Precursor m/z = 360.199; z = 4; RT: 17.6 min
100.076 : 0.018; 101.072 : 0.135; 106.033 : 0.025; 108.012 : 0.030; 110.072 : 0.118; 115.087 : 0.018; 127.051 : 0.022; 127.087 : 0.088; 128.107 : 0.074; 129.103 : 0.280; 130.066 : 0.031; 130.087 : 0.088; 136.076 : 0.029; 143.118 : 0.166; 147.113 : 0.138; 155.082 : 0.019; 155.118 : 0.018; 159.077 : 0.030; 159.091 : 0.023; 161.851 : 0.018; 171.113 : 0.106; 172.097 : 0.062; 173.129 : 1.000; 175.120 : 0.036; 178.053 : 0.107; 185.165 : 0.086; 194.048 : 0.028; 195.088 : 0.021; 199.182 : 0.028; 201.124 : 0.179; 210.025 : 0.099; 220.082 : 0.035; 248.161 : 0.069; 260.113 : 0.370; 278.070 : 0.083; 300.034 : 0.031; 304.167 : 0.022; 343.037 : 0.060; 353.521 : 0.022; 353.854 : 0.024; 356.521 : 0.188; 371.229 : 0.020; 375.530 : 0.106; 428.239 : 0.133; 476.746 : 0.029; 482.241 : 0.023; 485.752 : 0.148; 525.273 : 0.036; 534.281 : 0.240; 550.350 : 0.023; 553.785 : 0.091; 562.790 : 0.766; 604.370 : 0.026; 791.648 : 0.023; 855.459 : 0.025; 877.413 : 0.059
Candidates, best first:
1) TVIGPDGH[Carbamidomethyl]KEVTK, probability 65%
2) something else, probability 35%
Precursor neutral mass: 1436.767 Da
Matched peaks: 147.113 y1 | 248.161 y2 | 604.370 y5 | 428.239 y7++ | 485.752 y8++ | 534.281 y9++ | 356.521 y9+++ | 562.790 y10++ | 375.530 y10+++ | 201.124 b2 | 371.229 b4 | 129.103 y1-H2O | 130.087 y1-NH3 | 476.746 y8-H2O++ | 525.273 y9-H2O++ | 553.785 y10-H2O++ | 173.129 a2 | 127.087 internal-GP-CO | 143.118 internal-IG-CO | 155.082 internal-GP | 171.113 internal-IG | 110.072 imm. H

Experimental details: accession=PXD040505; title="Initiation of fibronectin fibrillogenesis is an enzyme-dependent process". Organism: Homo sapiens. Protein digestion was performed with trypsin. Acquired with HCD fragmentation.